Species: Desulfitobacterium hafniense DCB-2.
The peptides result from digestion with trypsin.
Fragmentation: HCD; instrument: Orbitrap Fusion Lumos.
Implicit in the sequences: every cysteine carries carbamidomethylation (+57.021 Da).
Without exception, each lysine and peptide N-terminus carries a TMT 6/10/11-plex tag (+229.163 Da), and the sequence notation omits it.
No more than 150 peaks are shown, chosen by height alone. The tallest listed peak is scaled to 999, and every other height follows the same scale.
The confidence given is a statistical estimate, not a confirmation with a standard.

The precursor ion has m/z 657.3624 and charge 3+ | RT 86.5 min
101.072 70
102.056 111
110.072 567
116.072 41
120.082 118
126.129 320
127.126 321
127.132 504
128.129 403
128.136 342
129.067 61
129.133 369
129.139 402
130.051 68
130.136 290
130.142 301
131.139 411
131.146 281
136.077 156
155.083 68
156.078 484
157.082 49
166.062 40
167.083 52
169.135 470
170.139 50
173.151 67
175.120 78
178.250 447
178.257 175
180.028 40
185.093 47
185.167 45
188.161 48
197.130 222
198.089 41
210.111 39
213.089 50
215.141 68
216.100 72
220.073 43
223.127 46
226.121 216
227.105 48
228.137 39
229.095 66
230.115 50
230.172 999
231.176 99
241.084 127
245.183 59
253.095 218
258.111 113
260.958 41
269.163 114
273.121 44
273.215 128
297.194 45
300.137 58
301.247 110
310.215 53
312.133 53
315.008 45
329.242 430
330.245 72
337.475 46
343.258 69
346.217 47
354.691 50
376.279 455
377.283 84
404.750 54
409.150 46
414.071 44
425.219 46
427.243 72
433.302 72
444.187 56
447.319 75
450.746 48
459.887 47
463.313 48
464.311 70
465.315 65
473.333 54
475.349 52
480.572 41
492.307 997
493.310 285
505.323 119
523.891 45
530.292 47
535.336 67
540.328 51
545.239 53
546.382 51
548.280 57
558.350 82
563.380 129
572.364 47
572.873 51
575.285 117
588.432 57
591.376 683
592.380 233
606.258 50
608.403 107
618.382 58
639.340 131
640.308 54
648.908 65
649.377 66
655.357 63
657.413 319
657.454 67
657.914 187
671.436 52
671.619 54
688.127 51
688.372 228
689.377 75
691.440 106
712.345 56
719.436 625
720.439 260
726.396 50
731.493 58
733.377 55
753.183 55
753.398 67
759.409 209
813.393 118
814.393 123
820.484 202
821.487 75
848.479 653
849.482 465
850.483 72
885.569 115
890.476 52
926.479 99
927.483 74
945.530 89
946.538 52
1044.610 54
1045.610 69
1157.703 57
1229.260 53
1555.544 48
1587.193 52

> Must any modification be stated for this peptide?
No, none.

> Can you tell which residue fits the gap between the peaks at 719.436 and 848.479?
Observed difference: 129.043. Matching residue: glutamate (E). Residue mass: 129.043.

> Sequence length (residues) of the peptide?
It contains 15 residues.

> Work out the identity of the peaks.
101.072 immonium Q | 102.056 immonium E | 110.072 immonium H | 126.129 tag reporter | 127.126 tag reporter | 127.132 tag reporter | 128.129 tag reporter | 128.136 tag reporter | 129.133 tag reporter | 129.139 tag reporter | 130.136 tag reporter | 130.142 tag reporter | 131.139 tag reporter | 131.146 tag reporter | 136.077 immonium Y | 156.078 y1 | 157.082 y1 M+1 | 230.172 tag ion | 231.176 tag ion M+1 | 269.163 y2 | 301.247 a1 | 310.215 internal PVL | 329.242 b1 | 330.245 b1 M+1 | 444.187 internal TNNN | 464.311 a2 | 492.307 b2 | 493.310 b2 M+1 | 563.380 a3 | 591.376 b3 | 592.380 b3 M+1 | 691.440 a4 | 712.345 y6 | 719.436 b4 | 720.439 b4 M+1 | 813.393 y7 | 814.393 y7 M+1 | 820.484 a5 | 821.487 a5 M+1 | 848.479 b5 | 849.482 b5 M+1 | 850.483 b5 M+2 | 926.479 y8 | 927.483 y8 M+1 | 945.530 b6 | 946.538 b6 M+1 | 1044.610 b7 | 1045.610 b7 M+1

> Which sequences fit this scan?
VYVQEPVLTNNNTIH
Estimated confidence: 99%

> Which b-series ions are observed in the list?
b1, b2, b3, b4, b5, b6 and b7.